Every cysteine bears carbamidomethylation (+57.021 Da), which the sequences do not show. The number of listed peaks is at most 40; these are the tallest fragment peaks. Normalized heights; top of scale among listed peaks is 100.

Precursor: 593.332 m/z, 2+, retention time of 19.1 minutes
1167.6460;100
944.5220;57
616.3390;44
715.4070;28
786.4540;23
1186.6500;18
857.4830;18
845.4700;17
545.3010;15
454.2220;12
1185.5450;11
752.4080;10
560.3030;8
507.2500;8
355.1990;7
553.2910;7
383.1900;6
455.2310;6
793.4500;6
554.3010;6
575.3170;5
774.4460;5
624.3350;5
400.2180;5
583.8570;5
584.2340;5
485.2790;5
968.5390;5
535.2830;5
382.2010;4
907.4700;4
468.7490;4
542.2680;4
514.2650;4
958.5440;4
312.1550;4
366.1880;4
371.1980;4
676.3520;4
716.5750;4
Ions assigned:
- y4, 545.3010
- y5 +A, 616.3390
- y6 +V, 715.4070
- y8 +AA, 857.4830
- y9 +S, 944.5220
- b4, 400.2180
- b3-17, 312.1550
- b4-17, 383.1900
- b6-17, 553.2910
- b7-17, 624.3350
Peptide: QISAAVAELQR
Estimated confidence: confident, 99%
Formula: C50H88N16O17 | Backbone bonds with an ion: 6 of 10 | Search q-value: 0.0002 | Observed mass: 1184.649 Da

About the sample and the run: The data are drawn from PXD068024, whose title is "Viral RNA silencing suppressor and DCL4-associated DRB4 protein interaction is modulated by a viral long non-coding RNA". This one is from Nicotiana benthamiana. The sample: material: leaf; treatment: TurboID-EYFP-p14 (bait); extract: streptavidin enrichment of biotinylated proteins; dose: 200 µM biotin; time: 40 h post-infiltration plus 6 h biotin; method: timsTOF Pro 2, DDA. The proteins were cleaved with trypsin.